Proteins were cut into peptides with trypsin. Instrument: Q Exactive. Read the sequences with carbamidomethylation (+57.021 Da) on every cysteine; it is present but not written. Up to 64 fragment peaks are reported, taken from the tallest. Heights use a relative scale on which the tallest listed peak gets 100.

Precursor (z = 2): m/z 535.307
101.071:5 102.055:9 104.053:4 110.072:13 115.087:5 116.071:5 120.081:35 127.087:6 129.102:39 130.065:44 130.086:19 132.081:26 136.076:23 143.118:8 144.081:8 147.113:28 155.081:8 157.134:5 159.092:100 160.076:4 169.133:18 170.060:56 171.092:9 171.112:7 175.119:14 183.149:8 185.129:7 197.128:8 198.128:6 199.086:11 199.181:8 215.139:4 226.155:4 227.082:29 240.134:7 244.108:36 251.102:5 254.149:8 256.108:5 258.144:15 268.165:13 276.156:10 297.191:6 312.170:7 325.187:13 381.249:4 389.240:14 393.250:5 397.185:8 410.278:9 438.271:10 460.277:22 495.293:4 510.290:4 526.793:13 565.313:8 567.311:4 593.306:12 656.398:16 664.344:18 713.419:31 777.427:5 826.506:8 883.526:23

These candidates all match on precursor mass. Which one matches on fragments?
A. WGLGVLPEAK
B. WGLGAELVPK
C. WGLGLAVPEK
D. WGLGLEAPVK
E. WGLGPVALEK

E; WGLGPVALEK. Looking at matched b and y ions, we get 6 for A, 6 for B, 7 for C, 6 for D and 9 for E.

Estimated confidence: 0.99
Ions assigned: immonium E 102.055, y1-H2O 129.102, y1-NH3 130.086, y1 147.113, immonium W 159.092, b2 244.108, int(GPV) 254.149, y2-H2O 258.144, int(LGP) 268.165, y2 276.156, int(GLGP) 325.187, int(PVAL) 381.249, y3 389.240, y4 460.277, int(PVALE) 510.290, prec-NH3++ 526.793, y6 656.398, y7 713.419, y8 826.506, y9 883.526